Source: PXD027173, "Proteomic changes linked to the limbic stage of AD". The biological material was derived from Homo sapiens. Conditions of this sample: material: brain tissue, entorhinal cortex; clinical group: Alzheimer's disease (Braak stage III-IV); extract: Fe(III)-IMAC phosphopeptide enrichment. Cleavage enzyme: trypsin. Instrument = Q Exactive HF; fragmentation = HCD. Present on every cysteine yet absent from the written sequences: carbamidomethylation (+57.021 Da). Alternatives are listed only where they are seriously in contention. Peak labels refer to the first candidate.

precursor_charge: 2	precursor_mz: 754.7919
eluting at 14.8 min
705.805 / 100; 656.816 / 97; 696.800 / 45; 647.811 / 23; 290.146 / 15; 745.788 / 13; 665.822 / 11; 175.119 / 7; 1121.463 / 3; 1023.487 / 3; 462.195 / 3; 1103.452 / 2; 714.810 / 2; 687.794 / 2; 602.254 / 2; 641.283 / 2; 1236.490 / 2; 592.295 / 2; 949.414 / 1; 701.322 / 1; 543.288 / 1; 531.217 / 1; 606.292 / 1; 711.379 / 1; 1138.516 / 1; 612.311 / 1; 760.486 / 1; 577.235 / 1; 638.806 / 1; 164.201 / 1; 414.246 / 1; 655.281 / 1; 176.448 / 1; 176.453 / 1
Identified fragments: y1 at 175.119, y2 at 290.146, b3 at 414.246, y4 at 462.195, y5-H3PO4 at 531.217, b4 at 543.288, y10-H3PO4++ at 577.235, y6-H3PO4 at 602.254, b5-H3PO4 at 612.311, y11-H3PO4++ at 641.283, y7-H3PO4 at 701.322, precursor-H3PO4++ at 705.805, b6-H3PO4 at 711.379, precursor-H2O++ at 745.788, b8-H3PO4 at 949.414, b10-H3PO4 at 1121.463, b11-H3PO4 at 1236.490
Assignment: EKRES(+79.97)VAS(+79.97)GDDR
Confidence: almost certain
Mods: phosphorylation on S5 and phosphorylation on S8 | Theoretical neutral mass: 1507.5705 Da | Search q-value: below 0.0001 | From protein: Microtubule-associated protein 1B (MAP1B, P46821) | Taxon: Homo sapiens | Neutral mass: 1507.569 Da